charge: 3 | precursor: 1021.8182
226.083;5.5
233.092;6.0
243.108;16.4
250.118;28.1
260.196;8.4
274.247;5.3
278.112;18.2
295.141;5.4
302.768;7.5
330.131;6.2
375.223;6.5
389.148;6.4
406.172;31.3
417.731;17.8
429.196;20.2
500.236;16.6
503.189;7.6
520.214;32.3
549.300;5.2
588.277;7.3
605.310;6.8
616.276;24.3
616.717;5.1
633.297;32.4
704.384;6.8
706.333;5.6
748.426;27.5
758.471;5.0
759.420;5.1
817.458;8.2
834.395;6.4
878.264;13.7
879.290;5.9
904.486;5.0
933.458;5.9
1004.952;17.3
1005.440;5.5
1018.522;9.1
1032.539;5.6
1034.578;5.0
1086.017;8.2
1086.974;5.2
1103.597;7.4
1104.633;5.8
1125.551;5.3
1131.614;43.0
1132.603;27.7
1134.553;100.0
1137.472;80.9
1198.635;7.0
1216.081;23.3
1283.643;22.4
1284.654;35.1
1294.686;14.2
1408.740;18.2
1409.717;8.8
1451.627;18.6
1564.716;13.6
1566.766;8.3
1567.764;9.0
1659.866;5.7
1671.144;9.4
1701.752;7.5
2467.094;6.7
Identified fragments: y21²⁺ 1134.553; y10 1137.472; b5 633.297; b4 520.214; b3 406.172; a2 250.118; b5-NH3 616.276; y22²⁺ 1216.081; y13 1451.627; b2 278.112; int. QN 243.108; y14 1564.716; y2 260.196; y20²⁺ 1086.017; b4-NH3 503.189; y3 375.223; b3-NH3 389.148; y6 706.333
Leading candidate: NYQNIYPPSATLHLSNIPSSC(cam)SEDDIK
Chance of being right: 99%
Modified residues: carbamidomethylation on C21
Precursor mass error: +1.2 ppm
Share of listed intensity explained: 48%
Cleavages seen: 12 of 26
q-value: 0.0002
Taxon: Drosophila melanogaster
Order not fixed by the main ion series: N1-Y2, P8-H13, S15-I17, P18-C21, S22-D24, I26-K27

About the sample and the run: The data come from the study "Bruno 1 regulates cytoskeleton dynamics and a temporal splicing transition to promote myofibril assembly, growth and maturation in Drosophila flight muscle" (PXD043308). The sample was prepared from Drosophila melanogaster. Experimental condition: material: flight muscle. The proteins had been digested by trypsin. Fragmentation was carried out by HCD, with Q Exactive HF as the instrument.